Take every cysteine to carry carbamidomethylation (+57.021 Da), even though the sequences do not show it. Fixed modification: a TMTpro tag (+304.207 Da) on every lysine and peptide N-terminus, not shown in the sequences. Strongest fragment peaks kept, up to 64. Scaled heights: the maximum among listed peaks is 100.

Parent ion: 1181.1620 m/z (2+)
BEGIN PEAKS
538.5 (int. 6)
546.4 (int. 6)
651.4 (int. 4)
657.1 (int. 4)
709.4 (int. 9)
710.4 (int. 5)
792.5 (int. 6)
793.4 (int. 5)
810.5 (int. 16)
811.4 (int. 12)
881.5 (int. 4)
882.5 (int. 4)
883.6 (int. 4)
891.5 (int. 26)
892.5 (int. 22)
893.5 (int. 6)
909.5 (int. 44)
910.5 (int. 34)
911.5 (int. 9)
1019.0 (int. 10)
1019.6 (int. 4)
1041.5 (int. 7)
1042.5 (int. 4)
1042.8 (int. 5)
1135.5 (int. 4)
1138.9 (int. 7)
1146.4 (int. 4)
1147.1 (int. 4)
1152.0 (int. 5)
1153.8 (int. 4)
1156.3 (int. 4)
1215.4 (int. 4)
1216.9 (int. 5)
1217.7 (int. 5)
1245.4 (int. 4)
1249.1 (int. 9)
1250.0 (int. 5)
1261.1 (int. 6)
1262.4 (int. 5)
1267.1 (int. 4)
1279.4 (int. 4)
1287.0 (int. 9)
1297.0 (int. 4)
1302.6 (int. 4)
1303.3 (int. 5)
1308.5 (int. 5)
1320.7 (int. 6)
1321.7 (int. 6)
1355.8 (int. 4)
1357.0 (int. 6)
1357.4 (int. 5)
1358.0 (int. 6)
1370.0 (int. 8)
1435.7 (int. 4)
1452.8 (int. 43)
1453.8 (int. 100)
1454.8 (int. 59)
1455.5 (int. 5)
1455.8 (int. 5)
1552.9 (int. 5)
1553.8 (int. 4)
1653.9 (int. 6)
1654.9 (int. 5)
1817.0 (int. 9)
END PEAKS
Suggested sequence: QIYTVPWQGTMTLSK [confident]
Modified residues: only the fixed ones
Formula: C96[13C]14H175N21[15N]4O29S
Precursor error: +1.5 ppm
Measured neutral mass: 2360.309 Da
Termini: one end was not made by the enzyme
What each peak is:
BEGIN PEAKS
538.5 (int. 6) y(2)
546.4 (int. 6) b(2)
651.4 (int. 4) y(3)
657.1 (int. 4) ?
709.4 (int. 9) b(3)
710.4 (int. 5) b(3) 13C
792.5 (int. 6) b(4)-H2O
793.4 (int. 5) ?
810.5 (int. 16) b(4)
811.4 (int. 12) ?
881.5 (int. 4) a(5)
882.5 (int. 4) ?
883.6 (int. 4) ?
891.5 (int. 26) b(5)-H2O
892.5 (int. 22) ?
893.5 (int. 6) ?
909.5 (int. 44) b(5)
910.5 (int. 34) ?
911.5 (int. 9) ?
1019.0 (int. 10) ?
1019.6 (int. 4) ?
1041.5 (int. 7) y(7)
1042.5 (int. 4) y(7) 13C
1042.8 (int. 5) ?
1135.5 (int. 4) ?
1138.9 (int. 7) ?
1146.4 (int. 4) ?
1147.1 (int. 4) ?
1152.0 (int. 5) ?
1153.8 (int. 4) ?
1156.3 (int. 4) ?
1215.4 (int. 4) ?
1216.9 (int. 5) ?
1217.7 (int. 5) ?
1245.4 (int. 4) ?
1249.1 (int. 9) ?
1250.0 (int. 5) ?
1261.1 (int. 6) ?
1262.4 (int. 5) ?
1267.1 (int. 4) ?
1279.4 (int. 4) ?
1287.0 (int. 9) ?
1297.0 (int. 4) ?
1302.6 (int. 4) b(8)-H2O
1303.3 (int. 5) ?
1308.5 (int. 5) ?
1320.7 (int. 6) b(8)
1321.7 (int. 6) b(8) 13C
1355.8 (int. 4) y(9)
1357.0 (int. 6) ?
1357.4 (int. 5) ?
1358.0 (int. 6) ?
1370.0 (int. 8) ?
1435.7 (int. 4) y(10)-NH3
1452.8 (int. 43) y(10)
1453.8 (int. 100) ?
1454.8 (int. 59) ?
1455.5 (int. 5) ?
1455.8 (int. 5) ?
1552.9 (int. 5) ?
1553.8 (int. 4) ?
1653.9 (int. 6) ?
1654.9 (int. 5) ?
1817.0 (int. 9) ?
END PEAKS

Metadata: The material is from Macaca mulatta. Conditions of this sample: run type: fraction series; material: seminal fluid; mixed conditions: pre-THC, moderate THC, heavy THC and post-discontinuation samples plus pooled reference. Digestion enzyme: trypsin. MS/MS acquired on Orbitrap Fusion. MS2 resolution: low (0.5 m/z tolerance).